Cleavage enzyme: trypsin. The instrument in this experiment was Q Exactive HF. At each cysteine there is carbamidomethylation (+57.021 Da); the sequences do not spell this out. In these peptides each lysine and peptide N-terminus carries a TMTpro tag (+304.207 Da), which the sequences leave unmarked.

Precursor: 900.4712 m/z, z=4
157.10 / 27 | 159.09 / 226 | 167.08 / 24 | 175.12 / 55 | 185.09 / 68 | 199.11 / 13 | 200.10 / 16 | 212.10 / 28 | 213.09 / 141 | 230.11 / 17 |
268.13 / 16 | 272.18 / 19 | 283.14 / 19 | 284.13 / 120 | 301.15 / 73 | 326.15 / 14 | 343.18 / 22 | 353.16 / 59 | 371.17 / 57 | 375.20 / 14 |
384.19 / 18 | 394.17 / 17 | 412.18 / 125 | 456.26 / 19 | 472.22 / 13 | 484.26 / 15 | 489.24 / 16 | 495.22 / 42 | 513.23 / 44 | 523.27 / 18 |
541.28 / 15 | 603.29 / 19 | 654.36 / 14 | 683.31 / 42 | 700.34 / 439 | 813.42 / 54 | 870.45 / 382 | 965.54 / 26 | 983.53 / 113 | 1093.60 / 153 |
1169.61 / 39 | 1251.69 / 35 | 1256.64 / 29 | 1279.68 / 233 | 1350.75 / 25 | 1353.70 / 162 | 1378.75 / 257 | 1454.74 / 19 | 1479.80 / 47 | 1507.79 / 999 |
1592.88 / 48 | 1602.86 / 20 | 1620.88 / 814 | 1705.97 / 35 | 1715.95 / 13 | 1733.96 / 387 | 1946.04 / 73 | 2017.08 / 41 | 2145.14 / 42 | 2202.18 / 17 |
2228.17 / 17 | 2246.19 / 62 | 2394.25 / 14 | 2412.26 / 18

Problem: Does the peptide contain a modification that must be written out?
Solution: No modifications to list.

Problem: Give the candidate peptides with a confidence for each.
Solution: REEFVQWVELLPDAQTPSWLGLPNNAER
Posterior probability: 0.99

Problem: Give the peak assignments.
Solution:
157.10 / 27 PS-CO internal | 159.09 / 226 Imm-W | 167.08 / 24 PS-H2O internal | 175.12 / 55 y1 | 185.09 / 68 PS internal | 199.11 / 13 TP internal | 200.10 / 16 AQ internal | 212.10 / 28 PN internal | 213.09 / 141 PD internal | 230.11 / 17 QT internal |
268.13 / 16 unknown | 272.18 / 19 unknown | 283.14 / 19 AQT-H2O internal | 284.13 / 120 PDA internal | 301.15 / 73 AQT internal | 326.15 / 14 PNN internal | 343.18 / 22 unknown | 353.16 / 59 PSW-H2O internal | 371.17 / 57 PSW internal | 375.20 / 14 y3 |
384.19 / 18 unknown | 394.17 / 17 unknown | 412.18 / 125 PDAQ internal | 456.26 / 19 unknown | 472.22 / 13 y4-NH3 | 484.26 / 15 PSWL internal | 489.24 / 16 y4 | 495.22 / 42 unknown | 513.23 / 44 PDAQT internal | 523.27 / 18 unknown |
541.28 / 15 PSWLG internal | 603.29 / 19 y5 | 654.36 / 14 PSWLGL internal | 683.31 / 42 y6-NH3 | 700.34 / 439 y6 | 813.42 / 54 y7 | 870.45 / 382 y8 | 965.54 / 26 b5 | 983.53 / 113 y9 | 1093.60 / 153 b6 |
1169.61 / 39 y10 | 1251.69 / 35 a7 | 1256.64 / 29 y11 | 1279.68 / 233 b7 | 1350.75 / 25 a8 | 1353.70 / 162 y12 | 1378.75 / 257 b8 | 1454.74 / 19 y13 | 1479.80 / 47 a9 | 1507.79 / 999 b9 |
1592.88 / 48 a10 | 1602.86 / 20 b10-H2O | 1620.88 / 814 b10 | 1705.97 / 35 a11 | 1715.95 / 13 b11-H2O | 1733.96 / 387 b11 | 1946.04 / 73 b13 | 2017.08 / 41 b14 | 2145.14 / 42 b15 | 2202.18 / 17 unknown |
2228.17 / 17 b16-H2O | 2246.19 / 62 b16 | 2394.25 / 14 unknown | 2412.26 / 18 b18-H2O

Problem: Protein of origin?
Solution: Cytoplasmic dynein 1 heavy chain 1 (Dync1h1, P38650), residues 4300 to 4327.

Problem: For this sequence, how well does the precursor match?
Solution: The theoretical value, m/z 900.4708, yields a relative error of +0.5 ppm.

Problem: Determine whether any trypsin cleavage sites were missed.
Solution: Cleavage was missed after R1, for a total of 1.